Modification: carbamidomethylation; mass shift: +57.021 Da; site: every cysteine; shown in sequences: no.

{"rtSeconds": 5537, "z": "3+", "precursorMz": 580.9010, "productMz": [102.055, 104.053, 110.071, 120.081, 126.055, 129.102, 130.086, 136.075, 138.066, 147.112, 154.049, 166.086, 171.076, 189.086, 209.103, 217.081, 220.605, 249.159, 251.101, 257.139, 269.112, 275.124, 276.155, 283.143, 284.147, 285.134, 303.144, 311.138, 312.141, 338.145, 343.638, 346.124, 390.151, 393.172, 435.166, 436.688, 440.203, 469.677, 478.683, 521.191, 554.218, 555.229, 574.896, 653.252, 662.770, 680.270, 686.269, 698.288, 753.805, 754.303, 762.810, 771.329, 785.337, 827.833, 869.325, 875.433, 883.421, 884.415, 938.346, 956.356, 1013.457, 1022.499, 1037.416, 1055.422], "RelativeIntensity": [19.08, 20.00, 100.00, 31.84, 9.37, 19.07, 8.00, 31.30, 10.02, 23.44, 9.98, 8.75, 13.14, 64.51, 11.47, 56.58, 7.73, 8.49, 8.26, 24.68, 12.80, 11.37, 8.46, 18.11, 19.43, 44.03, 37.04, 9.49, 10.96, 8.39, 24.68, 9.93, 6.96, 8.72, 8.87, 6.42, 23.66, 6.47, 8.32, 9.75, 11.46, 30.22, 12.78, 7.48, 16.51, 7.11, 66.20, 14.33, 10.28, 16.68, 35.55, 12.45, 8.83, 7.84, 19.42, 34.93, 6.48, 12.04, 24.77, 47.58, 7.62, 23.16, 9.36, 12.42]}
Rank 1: SEEAHAEDSVMDHHF
Estimated probability: 99%
Modifications: none | Calculated monoisotopic mass: 1739.6846 Da | Matched intensity: 68% | Bond coverage: 12 of 14 | Taxon: Homo sapiens | Neutral mass: 1739.681 Da
Peaks accounted for: [(110.07, "imm(H)"), (686.27, "y5"), (189.09, "a2"), (217.08, "b2"), (956.36, "b9"), (303.14, "y2"), (762.81, "y13^2"), (120.08, "imm(F)"), (555.23, "y4"), (938.35, "b9-18"), (343.64, "y5^2"), (440.20, "y3"), (104.05, "imm(M)"), (869.33, "b8"), (102.06, "imm(E)"), (754.30, "b7"), (662.77, "y11^2"), (698.29, "y12^2"), (269.11, "y4-18^2"), (574.90, "parent-18^3"), (1055.42, "b10"), (209.10, "int(AH)"), (554.22, "b5"), (275.12, "int(HH)"), (753.81, "y13-18^2"), (346.12, "b3"), (521.19, "int(MDHH)"), (1037.42, "b10-18"), (435.17, "b8^2"), (785.34, "y6"), (166.09, "y1"), (393.17, "y6^2"), (338.15, "int(EAH)"), (478.68, "b9^2"), (220.61, "y3^2"), (390.15, "int(DHH)"), (469.68, "b9-18^2"), (436.69, "y7^2")]
Probable second peptide in the scan: HFIDEELEK, 2+, precursor 580.28. Ions: y1 147.11, y2 276.16, b2 285.13, b6 771.33, y7 875.43, b7 884.42, b8 1013.46, y8 1022.50

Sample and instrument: Sample species: Homo sapiens. Recorded for this sample: material: cells; strain: 143B.TK- and its rho0 derivative (mixed); method: SILAC labelling, Q Exactive; silac mix: rho0 cells versus parental 143B.TK- cells; fraction: pH 5. MS2 fragmentation method: HCD.